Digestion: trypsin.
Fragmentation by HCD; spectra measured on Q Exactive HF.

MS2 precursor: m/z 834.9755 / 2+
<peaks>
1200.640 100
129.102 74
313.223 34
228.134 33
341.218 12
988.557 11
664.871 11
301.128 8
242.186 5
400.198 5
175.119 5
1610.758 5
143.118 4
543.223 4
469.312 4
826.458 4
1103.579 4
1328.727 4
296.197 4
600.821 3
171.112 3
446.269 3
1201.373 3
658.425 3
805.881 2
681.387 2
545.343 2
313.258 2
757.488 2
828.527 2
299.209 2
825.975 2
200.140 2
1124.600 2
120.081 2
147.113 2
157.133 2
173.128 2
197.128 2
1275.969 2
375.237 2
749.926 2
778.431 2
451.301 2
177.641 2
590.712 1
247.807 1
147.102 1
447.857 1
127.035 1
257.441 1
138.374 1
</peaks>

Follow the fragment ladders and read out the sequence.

Taking the precursor at m/z 834.9755 with its charge of 2+, we get a neutral mass of 1667.936 Da.

The y ions, taken from the C-terminus, build up from water plus a proton (19.018):
y1 175.119: +156.101 = R
y3 375.237: +200.118 = possibly L/I + S, or T + V
y4 446.269: +71.032 = A
y5 545.343: +99.074 = V
y6 658.425: +113.082 = L/I
y7 757.488: +99.063 = V
y8 828.527: +71.039 = A
y9 988.557: +160.030 = C(+57.02)
y10 1103.579: +115.022 = D
y11 1200.640: +97.061 = P
y12 1328.727: +128.087 = K
From the last y ion to the whole peptide (MH+): 340.22 = a gap, left open

b series, N-terminal end first, starting from the mass of a proton (1.007):
b2 171.112: +170.105 = possibly A + V, or G + L/I
b3 228.134: +57.022 = G
b4 341.218: +113.084 = L/I
b5 469.312: +128.094 = K
b7 681.387: +212.075 = possibly D + P
b ion 1124.600: +443.213 = a gap, left open

These singly charged ions give only part of the sequence: (170.105 Da)GLKPDC(+57.02)AVLVA(200.118 Da)R. L = Leu or Ile.

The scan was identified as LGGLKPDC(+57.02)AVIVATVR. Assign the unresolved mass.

LG accounts for the 170.105 gap (calc. 170.106).
TV accounts for the 200.118 gap (calc. 200.116).
Peptide mass: 1667.939 Da (calculated).

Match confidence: 99%
Fragment ions: a(2) = 143.118, b(2) = 171.112, y(1) = 175.119, a(3) = 200.140, b(3) = 228.134, int. LK = 242.186, int. GLK = 299.209, a(4) = 313.223, b(4) = 341.218, y(3) = 375.237, y(4) = 446.269, b(5)-18 = 451.301, b(5) = 469.312, int. PDC(+57.02)AV = 543.223, y(5) = 545.343, y(11)^2+ = 600.821, y(6) = 658.425, y(12)^2+ = 664.871, b(7) = 681.387, y(14)^2+ = 749.926, y(7) = 757.488, y(15)^2+ = 778.431, precursor-18^2+ = 825.975, precursor-17^2+ = 826.458, y(8) = 828.527, y(9) = 988.557, y(10) = 1103.579, b(11) = 1124.600, y(11) = 1200.640, y(12) = 1328.727